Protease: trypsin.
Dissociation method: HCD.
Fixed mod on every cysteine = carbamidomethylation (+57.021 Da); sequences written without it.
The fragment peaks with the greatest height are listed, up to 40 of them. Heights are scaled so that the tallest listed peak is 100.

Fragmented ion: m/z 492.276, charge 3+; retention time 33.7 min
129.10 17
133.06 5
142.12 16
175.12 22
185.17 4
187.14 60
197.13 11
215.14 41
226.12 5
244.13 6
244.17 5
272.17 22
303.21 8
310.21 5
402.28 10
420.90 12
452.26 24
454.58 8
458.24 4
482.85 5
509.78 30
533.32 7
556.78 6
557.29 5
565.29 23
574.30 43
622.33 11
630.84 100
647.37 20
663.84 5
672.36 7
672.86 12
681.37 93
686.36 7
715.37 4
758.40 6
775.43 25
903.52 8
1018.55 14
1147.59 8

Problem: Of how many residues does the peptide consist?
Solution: Peptide length = 12 residues.

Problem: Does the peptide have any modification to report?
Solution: Yes. Modification entry: deamidation on Q4.

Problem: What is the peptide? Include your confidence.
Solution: ITLQ[Deamidated]DKQNMVKR
Confidence: secure, 99%

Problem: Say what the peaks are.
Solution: y1 (175.12), a2 (187.14), b2-H2O (197.13), b2 (215.14), int DK (244.13), y2 (303.21), b3-H2O (310.21), y3 (402.28), y10³⁺ (420.90), y7²⁺ (452.26), y11³⁺ (454.58), y8²⁺ (509.78), y4 (533.32), y9-H2O²⁺ (565.29), y9²⁺ (574.30), y10-NH3²⁺ (622.33), y10²⁺ (630.84), y5 (647.37), y11-H2O²⁺ (672.36), y11-NH3²⁺ (672.86), y11²⁺ (681.37), y6-NH3 (758.40), y6 (775.43), y7 (903.52), y8 (1018.55), y9 (1147.59)